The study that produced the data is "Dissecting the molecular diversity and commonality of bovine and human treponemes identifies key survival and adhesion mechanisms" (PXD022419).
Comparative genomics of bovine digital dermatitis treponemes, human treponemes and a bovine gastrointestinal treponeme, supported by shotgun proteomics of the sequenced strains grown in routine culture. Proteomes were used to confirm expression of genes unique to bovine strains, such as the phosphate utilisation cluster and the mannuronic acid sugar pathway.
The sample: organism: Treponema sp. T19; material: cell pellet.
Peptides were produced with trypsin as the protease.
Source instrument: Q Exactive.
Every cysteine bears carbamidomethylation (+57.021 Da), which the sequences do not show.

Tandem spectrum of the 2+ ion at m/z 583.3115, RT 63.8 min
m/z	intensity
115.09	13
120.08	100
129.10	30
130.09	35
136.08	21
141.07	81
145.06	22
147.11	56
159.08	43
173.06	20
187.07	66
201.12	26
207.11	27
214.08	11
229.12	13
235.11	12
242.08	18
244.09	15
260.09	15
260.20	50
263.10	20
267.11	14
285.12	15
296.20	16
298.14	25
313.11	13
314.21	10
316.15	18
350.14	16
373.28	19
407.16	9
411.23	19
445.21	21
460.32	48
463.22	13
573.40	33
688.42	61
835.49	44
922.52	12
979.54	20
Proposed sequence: ADGSFDLSLLK, 99%
Modified residues: none | Calculated mass: 1164.6027 Da | Mass error: +5.0 ppm | Intensity explained: 83% | Bonds covered: 9 of 10 | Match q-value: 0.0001 | Neutral mass: 1164.608 Da | Stretches of unproven order: A1-D2
Marked peaks:
imm(F): 120.08
y1-H2O: 129.10
y1-NH3: 130.09
int(GS): 145.06
y1: 147.11
a2: 159.08
int(DG): 173.06
b2: 187.07
int(LS): 201.12
int(SF-CO): 207.11
int(DL): 229.12
int(SF): 235.11
int(DGS-H2O): 242.08
b3: 244.09
int(DGS): 260.09
y2: 260.20
int(FD): 263.10
int(LSL-H2O): 296.20
int(DLS-H2O): 298.14
b4-H2O: 313.11
int(LSL): 314.21
int(DLS): 316.15
int(SFD): 350.14
y3: 373.28
int(DGSF): 407.16
y4: 460.32
int(SFDL): 463.22
y5: 573.40
y6: 688.42
y7: 835.49
y8: 922.52
y9: 979.54